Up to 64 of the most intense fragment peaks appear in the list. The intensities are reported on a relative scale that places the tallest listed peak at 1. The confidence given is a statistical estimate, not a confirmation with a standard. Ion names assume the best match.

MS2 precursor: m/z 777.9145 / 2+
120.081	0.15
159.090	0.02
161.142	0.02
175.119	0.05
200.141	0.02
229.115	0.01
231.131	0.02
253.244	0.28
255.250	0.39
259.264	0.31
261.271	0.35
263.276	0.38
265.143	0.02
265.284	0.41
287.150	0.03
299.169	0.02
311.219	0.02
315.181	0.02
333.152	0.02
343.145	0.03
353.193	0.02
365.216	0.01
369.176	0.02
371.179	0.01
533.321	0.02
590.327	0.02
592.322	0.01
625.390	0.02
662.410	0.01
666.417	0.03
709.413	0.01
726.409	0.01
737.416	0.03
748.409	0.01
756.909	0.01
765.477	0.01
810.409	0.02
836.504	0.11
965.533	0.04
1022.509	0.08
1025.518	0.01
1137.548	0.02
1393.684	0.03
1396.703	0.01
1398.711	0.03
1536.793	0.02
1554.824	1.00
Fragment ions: 175.119 -> y1; 1022.509 -> y9; 1137.548 -> y10; 533.321 -> b2; 737.416 -> b4; 965.533 -> b6; 287.150 -> y5-NH3++; 1554.824 -> prec; 120.081 -> imm(F)
Candidate: [TMTpro]-IDGFVEMGNIR (0.90)
Modified residues: a TMTpro tag on the N-terminus
Formula: C62[13C]7H112N16[15N]2O20S
Calculated mass: 1553.8197 Da
Explained intensity: 34%
Measured neutral mass: 1553.814 Da
Residues the ladder does not order: G3-F4, V5-E6, M7-I10

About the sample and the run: The sample was sourced from Cricetulus griseus. Digested with trypsin. Analysis was carried out on timsTOF Pro.